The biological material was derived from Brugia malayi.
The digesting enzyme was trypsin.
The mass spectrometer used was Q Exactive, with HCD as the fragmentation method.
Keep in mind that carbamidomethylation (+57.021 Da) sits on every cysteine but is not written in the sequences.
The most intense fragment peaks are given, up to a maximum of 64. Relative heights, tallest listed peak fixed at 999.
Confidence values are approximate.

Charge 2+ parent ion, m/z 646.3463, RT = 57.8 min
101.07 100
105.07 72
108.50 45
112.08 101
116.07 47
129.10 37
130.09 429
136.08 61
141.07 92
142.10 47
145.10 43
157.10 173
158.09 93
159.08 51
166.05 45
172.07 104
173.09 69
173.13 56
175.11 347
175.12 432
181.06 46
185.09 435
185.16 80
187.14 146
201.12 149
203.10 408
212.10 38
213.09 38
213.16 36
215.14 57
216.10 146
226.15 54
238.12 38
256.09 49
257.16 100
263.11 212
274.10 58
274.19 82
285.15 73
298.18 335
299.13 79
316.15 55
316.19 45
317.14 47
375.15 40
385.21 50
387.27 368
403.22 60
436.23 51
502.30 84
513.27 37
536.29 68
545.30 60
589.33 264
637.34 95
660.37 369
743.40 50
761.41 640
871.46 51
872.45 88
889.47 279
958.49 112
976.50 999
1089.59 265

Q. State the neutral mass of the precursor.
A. That works out to 1290.678 Da: (m/z − 1.00728) × 2.

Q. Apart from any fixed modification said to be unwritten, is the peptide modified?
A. No, none.

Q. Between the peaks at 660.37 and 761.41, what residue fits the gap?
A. The spacing comes out at 101.04. That corresponds to threonine (T), residue mass 101.05.

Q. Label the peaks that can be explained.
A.
ion	m/z
y1 +R	175.12
y2 +V	274.19
y3 +L	387.27
y4 +D	502.30
y5 +S	589.33
y6 +A	660.37
y7 +T	761.41
y8 +Q	889.47
y9 +S	976.50
y10 +I	1089.59
y10^2	545.30
b2 +TT	203.10
b3 +I	316.19
b4 +S	403.22
y1-NH3	158.09
y2-NH3	257.16
y7-H2O	743.40
y8-H2O	871.46
y8-NH3	872.45
y8-H2O^2	436.23
y9-H2O	958.49
y10-H2O^2	536.29
b2-H2O	185.09
b3-H2O	298.18
b4-H2O	385.21
b5-H2O	513.27
a2	175.11
precursor-H2O^2	637.34
internal AS-H2O	141.07
internal TA-CO	145.10
internal AS	159.08
internal TA	173.09
internal IS-CO	173.13
internal LV-CO	185.16
internal TI-CO	187.14
internal IS	201.12
internal LV	213.16
internal TI	215.14
internal SQ	216.10
internal ASD-H2O	256.09
internal ASD	274.10
internal SQT-H2O	299.13
internal SDL	316.15
internal SQT	317.14
internal TASD	375.15
imm(Q)	101.07

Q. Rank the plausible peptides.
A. TTISQTASDLVR (prob. 0.99)

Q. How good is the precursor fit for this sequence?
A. The deviation from the calculated m/z of 646.3462 is +0.1 ppm.